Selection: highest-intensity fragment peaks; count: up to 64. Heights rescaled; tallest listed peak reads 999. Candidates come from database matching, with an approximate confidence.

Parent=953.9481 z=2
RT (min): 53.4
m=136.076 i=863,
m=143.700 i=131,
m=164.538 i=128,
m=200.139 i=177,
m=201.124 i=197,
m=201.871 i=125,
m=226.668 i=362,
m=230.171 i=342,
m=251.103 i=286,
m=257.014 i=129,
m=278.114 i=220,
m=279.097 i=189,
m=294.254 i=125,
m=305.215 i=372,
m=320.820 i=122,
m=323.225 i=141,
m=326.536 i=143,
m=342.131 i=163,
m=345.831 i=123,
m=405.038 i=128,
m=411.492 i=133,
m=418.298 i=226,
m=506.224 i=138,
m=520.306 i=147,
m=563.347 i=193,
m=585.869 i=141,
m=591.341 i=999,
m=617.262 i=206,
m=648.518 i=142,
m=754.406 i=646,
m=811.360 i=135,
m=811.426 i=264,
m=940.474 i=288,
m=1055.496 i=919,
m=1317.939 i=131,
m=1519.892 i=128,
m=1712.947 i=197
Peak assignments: 520.306 [b3] | 591.341 [b4] | 754.406 [b5] | 811.426 [b6] | 940.474 [b7] | 1055.496 [b8] | 201.124 [y2-18] | 563.347 [a4] | 251.103 [int(DY-28)] | 278.114 [int(YN)] | 279.097 [int(DY)] | 506.224 [int(DYNL)] | 136.076 [Imm-Y] | 305.215 [whole tag]
Putative peptide: [TMTpro]-TGGAYGEDLGADYNLS (confidence 90%)
PTMs: a TMTpro tag on the N-terminus
Molecular formula: C76[13C]7H124N18[15N]2O31
Calculated monoisotopic mass: 1905.8917 Da
Matched intensity: 60%
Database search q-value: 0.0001
Species: Homo sapiens
Precursor neutral mass: 1905.882 Da
Specificity: one end was not made by the enzyme
Order taken from the database: T1-G3, L9-S16

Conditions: Species of origin: Homo sapiens. Recorded for this sample: strain: LNCaP; material: nuclear lysate. Protease used: trypsin. Which instrument and fragmentation? Orbitrap Exploris 480 and HCD.